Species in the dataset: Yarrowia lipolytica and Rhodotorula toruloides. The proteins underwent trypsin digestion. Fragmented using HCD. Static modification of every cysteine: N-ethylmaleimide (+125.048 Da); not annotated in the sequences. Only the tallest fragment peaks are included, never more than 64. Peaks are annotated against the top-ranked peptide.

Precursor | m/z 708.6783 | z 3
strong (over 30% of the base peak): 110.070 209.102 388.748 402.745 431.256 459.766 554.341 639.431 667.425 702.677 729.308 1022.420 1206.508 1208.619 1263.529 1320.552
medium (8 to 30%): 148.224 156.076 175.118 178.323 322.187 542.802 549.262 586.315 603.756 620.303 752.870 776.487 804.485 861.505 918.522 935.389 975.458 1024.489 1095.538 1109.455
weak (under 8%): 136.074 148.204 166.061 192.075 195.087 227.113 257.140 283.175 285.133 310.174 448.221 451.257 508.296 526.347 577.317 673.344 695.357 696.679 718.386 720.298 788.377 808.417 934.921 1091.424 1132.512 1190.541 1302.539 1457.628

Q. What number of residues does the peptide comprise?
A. 20 residues.

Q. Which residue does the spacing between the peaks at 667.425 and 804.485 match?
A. The observed gap, 137.060, agrees with the residue mass of histidine (H), 137.059.

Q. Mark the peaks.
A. 175.118 -> y1, 448.221 -> y4, 549.262 -> y5, 620.303 -> y6, 935.389 -> y8, 1022.420 -> y9, 1109.455 -> y10, 1206.508 -> y11, 603.756 -> y11 2+, 1263.529 -> y12, 1320.552 -> y13, 729.308 -> y14 2+, 934.921 -> y18 2+, 554.341 -> b5, 667.425 -> b6, 804.485 -> b7, 402.745 -> b7 2+, 861.505 -> b8, 431.256 -> b8 2+, 918.522 -> b9, 459.766 -> b9 2+, 508.296 -> b10 2+, 752.870 -> b14 2+, 975.458 -> b19 2+, 1302.539 -> y13-H2O, 720.298 -> y14-H2O 2+, 451.257 -> b9-NH3 2+, 542.802 -> b11-H2O 2+, 586.315 -> b12-H2O 2+, 526.347 -> a5, 639.431 -> a6, 776.487 -> a7, 702.677 -> prec-H2O 3+, 195.087 -> HG internal, 110.070 -> Imm-H

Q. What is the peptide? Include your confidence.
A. RVLGQLHGGPSSCSATGTN(+0.98)R
How sure: good

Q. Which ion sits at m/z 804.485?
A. Ion b7 is the peak at m/z 804.485: the first 7 residues (RVLGQLH), charge 1+.

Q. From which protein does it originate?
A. Protease 1 (P15636, Achromobacter lyticus), residues 409 to 428.

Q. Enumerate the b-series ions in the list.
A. b5, b6, b7, b8, b9, b10, b14 and b19.

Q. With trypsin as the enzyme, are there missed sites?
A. Yes, 1: after R1.